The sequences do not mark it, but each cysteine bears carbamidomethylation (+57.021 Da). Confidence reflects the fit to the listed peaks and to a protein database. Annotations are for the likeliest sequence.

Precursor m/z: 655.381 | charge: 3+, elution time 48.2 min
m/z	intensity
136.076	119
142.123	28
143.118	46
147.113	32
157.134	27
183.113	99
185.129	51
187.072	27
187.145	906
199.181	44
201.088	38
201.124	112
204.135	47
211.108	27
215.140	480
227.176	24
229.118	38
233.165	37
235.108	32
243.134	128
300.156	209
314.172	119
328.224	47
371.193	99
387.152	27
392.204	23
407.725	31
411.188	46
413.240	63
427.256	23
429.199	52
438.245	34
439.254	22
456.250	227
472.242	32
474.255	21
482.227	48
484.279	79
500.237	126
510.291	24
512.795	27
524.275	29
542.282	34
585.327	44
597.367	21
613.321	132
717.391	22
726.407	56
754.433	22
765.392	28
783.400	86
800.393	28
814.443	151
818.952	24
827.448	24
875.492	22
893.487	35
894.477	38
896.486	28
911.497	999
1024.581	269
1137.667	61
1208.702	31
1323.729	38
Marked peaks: y1 at 147.113, y4 at 474.255, y6 at 717.391, y7 at 814.443, y7²⁺ at 407.725, y8 at 911.497, y8²⁺ at 456.250, y9 at 1024.581, y9²⁺ at 512.795, y10 at 1137.667, y11 at 1208.702, y12 at 1323.729, y14²⁺ at 754.433, y15²⁺ at 818.952, y16²⁺ at 875.492, b2 at 215.140, b3 at 328.224, b8 at 827.448, y4-NH3²⁺ at 229.118, y8-H2O at 893.487, y8-NH3 at 894.477, b4-H2O at 439.254, b5-H2O at 510.291, a2 at 187.145, int AL-CO at 157.134, int AL at 185.129, int DA at 187.072, int LI-CO at 199.181, int EA at 201.088, int LI at 227.176, int IE at 243.134, int ALD at 300.156, int IEA at 314.172, int ALDA at 371.193, int LDAI at 413.240, int LIEA at 427.256, int EALD at 429.199, int PPSR at 438.245
Possible sequences:
* TLIEALDAILPPSRPTEK, probability 99%
Modified residues: none | Molecular formula: C88H150N22O28 | Backbone bonds with an ion: 12 of 17 | Order not fixed by the main ion series: T1-L2, A5-L6, S13-R14, P15-E17

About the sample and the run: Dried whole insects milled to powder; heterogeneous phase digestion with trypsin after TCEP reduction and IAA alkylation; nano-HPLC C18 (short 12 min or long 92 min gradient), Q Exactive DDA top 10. Experimental condition: material: dried whole insect powder. Proteolysis was carried out with trypsin. Recorded on Q Exactive HF.